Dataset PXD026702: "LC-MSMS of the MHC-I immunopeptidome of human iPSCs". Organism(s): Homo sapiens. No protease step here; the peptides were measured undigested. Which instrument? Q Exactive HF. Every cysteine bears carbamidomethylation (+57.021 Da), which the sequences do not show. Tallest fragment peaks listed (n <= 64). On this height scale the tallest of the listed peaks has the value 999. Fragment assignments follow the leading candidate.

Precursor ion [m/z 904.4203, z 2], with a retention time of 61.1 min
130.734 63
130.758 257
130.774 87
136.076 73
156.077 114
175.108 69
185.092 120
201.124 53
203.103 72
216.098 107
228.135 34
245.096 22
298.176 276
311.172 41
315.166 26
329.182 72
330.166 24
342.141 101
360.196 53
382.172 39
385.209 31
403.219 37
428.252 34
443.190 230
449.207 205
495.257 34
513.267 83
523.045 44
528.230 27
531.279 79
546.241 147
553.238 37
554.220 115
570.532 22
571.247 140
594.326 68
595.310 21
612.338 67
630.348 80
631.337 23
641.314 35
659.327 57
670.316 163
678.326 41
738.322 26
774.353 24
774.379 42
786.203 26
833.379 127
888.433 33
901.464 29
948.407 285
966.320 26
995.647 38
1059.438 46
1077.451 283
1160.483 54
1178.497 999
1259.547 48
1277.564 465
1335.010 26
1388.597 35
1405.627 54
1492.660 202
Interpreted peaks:
ion	m/z
imm Y	136.076
y1	156.077
a2	175.108
b2-H2O	185.092
int(LS)	201.124
b2	203.103
int(SQ)	216.098
int(QV)	228.135
b3-H2O	298.176
int(LSQ-H2O)	311.172
int(SQV)	315.166
int(LSQ)	329.182
int(VTE)	330.166
y3	342.141
b4-H2O	385.209
b4	403.219
int(LSQV)	428.252
y4	443.190
b5-H2O	513.267
b5	531.279
y5-H2O	553.238
y5-NH3	554.220
y5	571.247
b6-H2O	612.338
b6	630.348
y6	670.316
y13-NH3^2	738.322
y7	833.379
y8	948.407
y9-H2O	1059.438
y9	1077.451
y10-H2O	1160.483
y10	1178.497
y11-H2O	1259.547
y11	1277.564
y12-NH3	1388.597
y12	1405.627
y13	1492.660
Putative peptide: TTLSQVTEDYVQTGEH (confidence 99%)
Chemical formula: C76H118N20O31 | Theoretical neutral mass: 1806.8272 Da | Precursor mass error: -0.6 ppm | Matched intensity: 77% | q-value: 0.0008 | Protein: Squalene synthase (FDFT1, P37268) | Species: Homo sapiens | Measured neutral mass: 1806.826 Da | Order not shown by the fragments: G14-E15